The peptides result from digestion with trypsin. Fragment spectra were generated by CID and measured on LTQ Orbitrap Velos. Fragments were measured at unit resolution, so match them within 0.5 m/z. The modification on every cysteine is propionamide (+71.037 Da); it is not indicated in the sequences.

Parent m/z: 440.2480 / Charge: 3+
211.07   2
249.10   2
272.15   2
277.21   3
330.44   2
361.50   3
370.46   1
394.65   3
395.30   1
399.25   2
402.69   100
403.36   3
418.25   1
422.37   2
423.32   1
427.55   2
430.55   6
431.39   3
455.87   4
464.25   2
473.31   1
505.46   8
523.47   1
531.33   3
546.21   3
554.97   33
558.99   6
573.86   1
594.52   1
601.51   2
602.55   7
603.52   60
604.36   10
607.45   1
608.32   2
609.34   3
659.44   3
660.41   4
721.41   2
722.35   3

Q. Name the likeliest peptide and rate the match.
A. IPVVLHEGAMPR
Match confidence: near certain
Alternatives: none

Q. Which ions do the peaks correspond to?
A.
330.44 b6²⁺
402.69 y11³⁺
403.36 y3
455.87 y8²⁺
505.46 y9²⁺
531.33 y5
554.97 y10²⁺
603.52 y11²⁺
659.44 b6
660.41 y6

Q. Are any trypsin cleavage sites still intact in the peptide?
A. Zero missed sites.

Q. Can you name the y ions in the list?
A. y3, y5, y6, y8, y9, y10 and y11.